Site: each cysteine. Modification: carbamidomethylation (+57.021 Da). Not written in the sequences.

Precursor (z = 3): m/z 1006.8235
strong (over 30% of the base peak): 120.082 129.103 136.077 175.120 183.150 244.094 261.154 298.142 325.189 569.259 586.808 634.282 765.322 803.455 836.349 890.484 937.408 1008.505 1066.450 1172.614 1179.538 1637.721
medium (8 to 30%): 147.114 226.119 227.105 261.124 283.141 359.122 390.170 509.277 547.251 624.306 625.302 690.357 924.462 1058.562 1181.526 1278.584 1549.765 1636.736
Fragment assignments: y1 at 175.120, y4 at 547.251, y5 at 634.282, y6 at 765.322, y7 at 836.349, y8 at 937.408, y9 at 1066.450, y10 at 1179.538, y11 at 1278.584, y14 at 1636.736, b6 at 690.357, b7 at 803.455, b8 at 890.484, b10 at 1058.562, b11 at 1172.614, b11²⁺ at 586.808, int. NE at 244.094, int. PAN at 283.141, int. NPL at 325.189, int. NED at 359.122, int. PLNED at 569.259
Likeliest peptide: NPDLIHLSPANPLNEDVLETAMSNEER
Est. probability: 0.99
Chemical formula: C127H204N36O47S
Mass error: +2.9 ppm
Share of listed intensity explained: 62%
Bond coverage: 15 of 26
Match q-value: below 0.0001
Source protein: Cationic amino acid transporter (CAALFM_C305900WA, A0A1D8PKJ0)
Position in protein: 102-128

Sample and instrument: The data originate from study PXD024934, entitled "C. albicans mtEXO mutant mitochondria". Origin (species): Candida albicans. The sample: material: isolated mitochondria; extract: FASP trypsin digest. Protease for the digest: trypsin. Instrument and fragmentation method: LTQ Orbitrap Elite, HCD.